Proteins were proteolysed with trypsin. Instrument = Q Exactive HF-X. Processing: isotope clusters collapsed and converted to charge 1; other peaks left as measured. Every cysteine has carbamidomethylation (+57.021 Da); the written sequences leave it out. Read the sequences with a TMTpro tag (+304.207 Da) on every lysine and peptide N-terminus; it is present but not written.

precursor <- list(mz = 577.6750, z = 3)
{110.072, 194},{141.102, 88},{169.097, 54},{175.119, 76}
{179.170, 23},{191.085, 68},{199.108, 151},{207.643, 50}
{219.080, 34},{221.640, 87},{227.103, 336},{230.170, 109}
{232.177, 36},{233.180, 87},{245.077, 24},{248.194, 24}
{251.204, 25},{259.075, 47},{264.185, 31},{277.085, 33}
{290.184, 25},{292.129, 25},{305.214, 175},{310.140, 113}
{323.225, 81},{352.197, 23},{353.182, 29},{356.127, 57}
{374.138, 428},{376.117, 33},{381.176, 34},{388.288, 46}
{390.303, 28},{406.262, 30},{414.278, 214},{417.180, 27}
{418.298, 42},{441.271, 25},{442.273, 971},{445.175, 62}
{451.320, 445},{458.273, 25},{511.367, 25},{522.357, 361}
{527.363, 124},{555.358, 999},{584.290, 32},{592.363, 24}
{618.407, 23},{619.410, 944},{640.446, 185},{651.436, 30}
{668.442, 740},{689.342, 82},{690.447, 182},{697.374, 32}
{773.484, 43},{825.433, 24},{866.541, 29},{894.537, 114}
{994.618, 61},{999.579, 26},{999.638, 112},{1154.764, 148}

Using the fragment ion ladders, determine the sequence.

For precursor m/z 577.6750 and charge 3+: neutral mass 1730.003 Da.

Here is the y series, read from the C-terminus and starting from water plus a proton (19.018):
y1 451.320: +432.302 = K(+304.21)
y2 522.357: +71.037 = A
y3 619.410: +97.053 = P
y4 690.447: +71.037 = A
End of the y ladder to MH+: 1040.56 = a gap of unknown composition

Beginning at a proton (1.007), read the b ions from the N-terminus:
b1 442.273: +441.266 = H with the terminal +304.21
b2 555.358: +113.085 = L/I
b3 668.442: +113.084 = L/I
b5 894.537: +226.095 = possibly E + P (order not shown)

Between the cleavages of b 894.537 and y 690.447, by the precursor mass: 147.03 = M(+15.99)

Together the steps give HLL{226.095}M[+15.9949]APAK, with each open stretch written as its mass. I and L are not distinguished.

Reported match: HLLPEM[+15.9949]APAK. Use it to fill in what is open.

226.095: PE, 226.095 by calculation
Whole peptide: calculated 1730.005 Da, measured 1730.003.

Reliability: very high, 99%
Fragment annotation: 110.072 (Imm-H), 141.102 (internal AP-CO), 169.097 (internal AP), 191.085 (internal M[+15.9949]A-CO), 199.108 (internal PE-CO), 219.080 (internal M[+15.9949]A), 221.640 (b1²⁺), 227.103 (internal PE), 259.075 (internal EM[+15.9949]-H2O), 277.085 (internal EM[+15.9949]), 305.214 (cleaved tag), 356.127 (internal PEM[+15.9949]-H2O), 374.138 (internal PEM[+15.9949]), 414.278 (a1), 442.273 (b1), 445.175 (internal PEM[+15.9949]A), 451.320 (y1), 522.357 (y2), 527.363 (a2), 555.358 (b2), 619.410 (y3), 640.446 (a3), 668.442 (b3), 690.447 (y4), 773.484 (y5-CH4SO), 866.541 (a5), 894.537 (b5), 999.579 (y7-CH4SO)